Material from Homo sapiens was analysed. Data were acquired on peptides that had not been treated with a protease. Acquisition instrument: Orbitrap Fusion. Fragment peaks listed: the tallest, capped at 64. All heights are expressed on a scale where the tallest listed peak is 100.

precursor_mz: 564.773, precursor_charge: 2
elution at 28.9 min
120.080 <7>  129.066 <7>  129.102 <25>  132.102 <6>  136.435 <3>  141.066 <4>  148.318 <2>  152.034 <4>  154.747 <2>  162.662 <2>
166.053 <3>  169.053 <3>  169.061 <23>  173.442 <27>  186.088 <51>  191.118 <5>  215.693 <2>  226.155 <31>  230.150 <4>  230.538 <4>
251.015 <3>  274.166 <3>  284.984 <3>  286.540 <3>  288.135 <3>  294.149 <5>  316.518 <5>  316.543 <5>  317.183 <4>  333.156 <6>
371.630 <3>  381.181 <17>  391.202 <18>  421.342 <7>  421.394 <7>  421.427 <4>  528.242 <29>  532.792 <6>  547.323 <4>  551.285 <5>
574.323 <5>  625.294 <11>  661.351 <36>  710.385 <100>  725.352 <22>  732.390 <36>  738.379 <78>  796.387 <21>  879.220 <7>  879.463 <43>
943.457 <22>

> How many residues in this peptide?
11 amino acid residues.

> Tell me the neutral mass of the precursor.
1127.531 Da, the result of (m/z minus 1.00728) times 2.

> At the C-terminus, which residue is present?
Lysine, i.e. K.

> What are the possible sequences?
GQFASSGLSM(+15.99)K 99%

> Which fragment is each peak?
| m/z | ion |
|---|---|
| 186.088 | b2 |
| 879.463 | y9-CH4SO |
| 661.351 | y7-CH4SO |
| 732.390 | y8-CH4SO |
| 129.102 | y1-H2O |
| 169.061 | b2-NH3 |
| 725.352 | y7 |
| 943.457 | y9 |
| 796.387 | y8 |
| 381.181 | y3 |
| 120.080 | imm. F |
| 333.156 | b3 |
| 551.285 | y5 |
| 294.149 | y2 |
| 574.323 | y6-CH4SO |
| 317.183 | y3-CH4SO |
| 230.150 | y2-CH4SO |